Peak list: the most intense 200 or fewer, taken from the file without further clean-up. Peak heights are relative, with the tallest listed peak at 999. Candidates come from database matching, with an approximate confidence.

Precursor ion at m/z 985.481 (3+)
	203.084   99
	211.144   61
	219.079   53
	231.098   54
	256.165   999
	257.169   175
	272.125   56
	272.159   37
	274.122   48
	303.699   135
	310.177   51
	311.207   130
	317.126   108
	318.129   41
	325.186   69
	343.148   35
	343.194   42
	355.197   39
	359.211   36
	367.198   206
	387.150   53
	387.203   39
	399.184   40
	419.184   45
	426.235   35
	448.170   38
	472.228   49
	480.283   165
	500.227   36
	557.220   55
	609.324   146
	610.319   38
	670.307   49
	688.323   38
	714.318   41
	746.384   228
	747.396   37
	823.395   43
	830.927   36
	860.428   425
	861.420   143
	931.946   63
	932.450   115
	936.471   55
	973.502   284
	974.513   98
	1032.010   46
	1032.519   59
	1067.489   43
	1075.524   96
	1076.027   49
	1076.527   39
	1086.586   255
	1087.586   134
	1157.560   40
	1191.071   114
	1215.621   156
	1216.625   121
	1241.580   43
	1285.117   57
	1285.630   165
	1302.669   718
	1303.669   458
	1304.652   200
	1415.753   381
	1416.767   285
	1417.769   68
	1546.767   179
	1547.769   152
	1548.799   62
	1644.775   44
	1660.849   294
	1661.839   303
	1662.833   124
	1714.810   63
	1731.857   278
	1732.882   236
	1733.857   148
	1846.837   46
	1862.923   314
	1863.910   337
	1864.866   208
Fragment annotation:
  203.084 int AM
  219.079 int MS
  231.098 int TE
  256.165 b3
  257.169 b3 iso1
  274.122 int AAM
  310.177 y2
  317.126 int MAN
  318.129 int TES
  359.211 a4
  367.198 y3
  387.203 b4
  448.170 int MANM
  480.283 y4
  609.324 y5
  746.384 y6
  830.927 y14++
  860.428 y7
  931.946 y16++
  932.450 y16++ iso1
  973.502 y8
  974.513 y8 iso1
  1032.010 y18++
  1032.519 y18++ iso1
  1075.524 y19++
  1076.027 y19++ iso1
  1076.527 y19++ iso2
  1086.586 y9
  1087.586 y9 iso1
  1215.621 y10
  1216.625 y10 iso1
  1285.630 y11-NH3
  1302.669 y11
  1303.669 y11 iso1
  1415.753 y12
  1416.767 y12 iso1
  1417.769 y12 iso2
  1546.767 y13
  1547.769 y13 iso1
  1660.849 y14
  1661.839 y14 iso1
  1662.833 y14 iso2
  1731.857 y15
  1862.923 y16
Likeliest peptide: IAAMSTTESSIMANMISELINHELGYK
How sure: 99%
Modified residues: none; Chemical formula: C126H208N32O43S3; Intensity explained: 73%; Organism: Streptococcus mutans; Neutral mass: 2953.421 Da; Order taken from the database: I1-A3, S5-E8, S10-I11, Y26-K27

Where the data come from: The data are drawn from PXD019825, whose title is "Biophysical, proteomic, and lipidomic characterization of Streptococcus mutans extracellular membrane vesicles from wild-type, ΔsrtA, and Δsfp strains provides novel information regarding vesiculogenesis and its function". Sample from Streptococcus mutans serotype C. The digestion used trypsin. The experiment used Q Exactive HF as its mass spectrometer.